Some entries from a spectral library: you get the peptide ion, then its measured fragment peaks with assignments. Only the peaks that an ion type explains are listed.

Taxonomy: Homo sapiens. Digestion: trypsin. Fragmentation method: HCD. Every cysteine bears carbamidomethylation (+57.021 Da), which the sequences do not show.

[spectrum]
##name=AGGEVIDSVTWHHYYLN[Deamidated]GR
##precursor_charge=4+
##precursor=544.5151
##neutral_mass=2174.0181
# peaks
    824.882 , 100 y13 2+
    881.424 , 60 y14 2+
    674.318 , 47 y10 2+
    767.368 , 35 y12 2+
    232.141 , 35 y2
    702.005 , 31 y18 3+
    621.309 , 28 y15 3+ iso1
    683.330 , 24 y17 3+ iso1
    244.094 , 24 GGE internal
    129.066 , 23 b2
    620.975 , 22 y15 3+
    588.285 , 21 y14 3+ iso1
    187.072 , 19 GE internal
    682.996 , 16 y17 3+
    723.854 , 16 y11 2+
    587.953 , 16 y14 3+
    530.755 , 15 y8 2+
    343.163 , 15 GGEV internal
    923.443 , 15 y7
    414.200 , 15 b5
    286.141 , 15 GEV internal
    623.792 , 14 y9 2+
    930.957 , 13 y15 2+
    185.166 , 13 VI-CO internal
    315.131 , 12 b4
    786.380 , 11 y6
    229.118 , 10 EV internal
    1060.495 , 9 y8
    623.321 , 9 y5
    347.169 , 9 y3
    550.592 , 9 y13 3+ iso1
    460.254 , 9 y4
    512.249 , 9 y12 3+ iso1
    816.374 , 8 y13-NH3 2+
    815.883 , 8 y13-H2O 2+
    550.257 , 8 y13 3+
    462.225 , 7 y7 2+
    186.088 , 6 b3
    386.204 , 6 a5
    159.077 , 6 GE-CO internal
    511.913 , 6 y12 3+
    201.124 , 6 VT internal
    115.051 , 6 GG internal
    213.160 , 5 VI internal
    449.881 , 5 y10 3+
    287.138 , 5 a4
    729.345 , 4 b8
    183.114 , 4 VT-H2O internal
    872.419 , 4 y14-H2O 2+
    396.189 , 4 b5-H2O
    297.120 , 4 b4-H2O
    324.146 , 4 WH internal
    136.076 , 4 immonium Y
    711.334 , 3 b8-H2O
Confidence: 99%

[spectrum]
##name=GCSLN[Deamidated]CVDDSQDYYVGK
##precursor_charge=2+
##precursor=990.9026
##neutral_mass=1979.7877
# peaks
    1189.499 , 100 y10
    204.134 , 97 y2
    303.202 , 68 y3
    466.267 , 62 y4
    1563.626 , 44 y13
    305.091 , 39 b3
    287.080 , 39 b3-H2O
    1288.569 , 39 y11
    1074.470 , 33 y9
    959.446 , 32 y8
    1448.604 , 32 y12
    629.325 , 25 y5
    218.059 , 24 b2
    400.163 , 18 b4-H2O
    533.196 , 16 b5
    129.102 , 15 y1-H2O
    136.076 , 15 immonium Y
    792.295 , 13 b7
    872.414 , 11 y7
    201.123 , 11 SL internal
    316.151 , 11 SLN[Deamidated] internal
    232.111 , 10 CV-CO internal
    276.063 , 10 N[Deamidated]C internal
    147.113 , 9 y1
    981.902 , 9 precursor-H2O 2+
    390.180 , 9 a4
    186.123 , 9 y2-H2O
    476.180 , 9 CSLN[Deamidated] internal
    173.129 , 8 SL-CO internal
    764.307 , 6 a7
    260.106 , 6 CV internal
    515.194 , 5 b5-H2O
    1022.351 , 5 b9
    190.065 , 5 a2
    418.174 , 5 b4
    133.043 , 4 immonium C(cam)
    774.292 , 4 b7-H2O
    101.071 , 4 immonium Q
    693.227 , 4 b6
    375.131 , 4 N[Deamidated]CV internal
Confidence: 99%

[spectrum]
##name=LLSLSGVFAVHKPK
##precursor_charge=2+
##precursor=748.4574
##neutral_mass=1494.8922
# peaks
    266.163 , 100 HK internal
    826.485 , 85 y7
    199.182 , 77 a2
    244.167 , 62 y2
    1069.625 , 61 y10
    227.177 , 60 b2
    296.199 , 54 b3-H2O
    129.103 , 47 y1-H2O
    583.341 , 41 y11-NH3 2+
    314.209 , 39 b3
    1269.732 , 37 y12
    226.156 , 33 y2-H2O
    509.324 , 32 y4
    173.130 , 32 LS-CO internal
    982.583 , 31 y9
    372.263 , 28 y3
    201.125 , 28 LS internal
    679.424 , 26 y6
    455.242 , 21 FAVH internal
    110.072 , 18 immonium H
    120.082 , 17 immonium F
    365.230 , 16 VHK internal
    237.136 , 15 VH internal
    635.375 , 15 y12 2+
    147.113 , 15 y1
    608.395 , 14 y5
    1182.696 , 12 y11
    308.174 , 8 AVH internal
    925.552 , 7 y8
    436.268 , 7 AVHK internal
    691.914 , 7 y13 2+
    401.240 , 6 LSLS internal
    591.851 , 6 y11 2+
    1252.748 , 6 b12
    288.157 , 5 SLS internal
Confidence: 99%